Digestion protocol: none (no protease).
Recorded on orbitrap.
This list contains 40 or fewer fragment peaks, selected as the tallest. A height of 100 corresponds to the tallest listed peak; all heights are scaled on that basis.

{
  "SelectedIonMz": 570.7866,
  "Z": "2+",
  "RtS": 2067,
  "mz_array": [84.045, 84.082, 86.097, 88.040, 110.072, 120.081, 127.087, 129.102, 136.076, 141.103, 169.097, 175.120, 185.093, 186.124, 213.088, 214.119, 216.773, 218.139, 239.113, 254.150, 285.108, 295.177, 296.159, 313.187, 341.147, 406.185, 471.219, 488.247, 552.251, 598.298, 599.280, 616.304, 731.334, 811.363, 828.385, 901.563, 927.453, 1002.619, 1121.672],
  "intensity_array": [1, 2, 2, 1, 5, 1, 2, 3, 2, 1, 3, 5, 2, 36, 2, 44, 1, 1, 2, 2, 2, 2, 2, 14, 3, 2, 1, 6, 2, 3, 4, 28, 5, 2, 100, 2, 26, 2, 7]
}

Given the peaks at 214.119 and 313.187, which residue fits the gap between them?
Observed 99.068, residue mass 99.068, matched to valine (V).

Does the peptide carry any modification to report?
The answer is no.

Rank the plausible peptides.
NVVPDQPSER
Certainty: near certain, 99%
Other candidates: none

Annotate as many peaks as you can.
175.120,y1 +R
488.247,y4 +PSE
616.304,y5 +Q
731.334,y6 +D
828.385,y7 +P
927.453,y8 +V
214.119,b2 +NV
313.187,b3 +V
471.219,y4-NH3
598.298,y5-H2O
599.280,y5-NH3
811.363,y7-NH3
406.185,y7-NH3(2+)
295.177,b3-H2O
296.159,b3-NH3
186.124,a2
185.093,PS internal
213.088,PD internal
341.147,PDQ internal
84.045,E-H2O immonium
88.040,D immonium

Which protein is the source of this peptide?
UPF0415 protein C7orf25 (C7orf25, Q9BPX7), residues 335 to 344.